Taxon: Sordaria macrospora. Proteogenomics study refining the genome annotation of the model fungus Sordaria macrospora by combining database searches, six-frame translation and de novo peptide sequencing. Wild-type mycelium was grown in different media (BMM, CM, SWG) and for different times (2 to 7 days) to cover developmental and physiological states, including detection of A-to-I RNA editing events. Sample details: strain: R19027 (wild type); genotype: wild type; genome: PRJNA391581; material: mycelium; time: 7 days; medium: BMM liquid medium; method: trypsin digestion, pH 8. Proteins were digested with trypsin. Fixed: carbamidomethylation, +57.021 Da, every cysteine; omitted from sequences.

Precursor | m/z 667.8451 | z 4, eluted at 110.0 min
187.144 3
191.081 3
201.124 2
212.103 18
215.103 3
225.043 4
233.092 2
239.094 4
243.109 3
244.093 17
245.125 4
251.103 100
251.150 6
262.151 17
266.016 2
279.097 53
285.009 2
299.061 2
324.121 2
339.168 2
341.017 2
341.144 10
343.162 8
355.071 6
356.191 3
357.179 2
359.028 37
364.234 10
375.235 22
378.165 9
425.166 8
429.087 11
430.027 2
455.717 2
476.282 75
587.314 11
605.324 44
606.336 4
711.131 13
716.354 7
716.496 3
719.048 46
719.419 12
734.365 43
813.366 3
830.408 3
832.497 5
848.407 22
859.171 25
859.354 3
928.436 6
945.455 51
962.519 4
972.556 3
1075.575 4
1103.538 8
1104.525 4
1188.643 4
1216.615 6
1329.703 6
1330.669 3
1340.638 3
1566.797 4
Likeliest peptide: DYVDQLNQILHILGTPNEETLSR
Assignment confidence: 0.99
PTMs: none; Chemical formula: C116H186N32O40; Precursor error: +0.3 ppm; Matched intensity: 70%; Bond coverage: 12 of 22; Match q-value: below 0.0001; Species: Sordaria macrospora; Neutral mass: 2667.351 Da; Order not shown by the fragments: D1-Y2, D4-H11, G14-T15, S22-R23
Matched peaks: y2 262.15, y3 375.24, y4 476.28, y5 605.32, y6 734.37, y7 848.41, y8 945.46, y10 1103.54, y11 1216.62, y12 1329.70, b2 279.10, b3 378.17, y2-NH3 245.13, y5-H2O 587.31, y6-H2O 716.35, y7-H2O 830.41, y8-NH3 928.44, a2 251.10, int. LS 201.12, int. PN 212.10, int. VD 215.10, int. NQ 243.11, int. DQ 244.09, int. LH 251.15, int. PNE 341.14, int. VDQ 343.16, int. QLN 356.19, int. DQL 357.18, int. ILH 364.23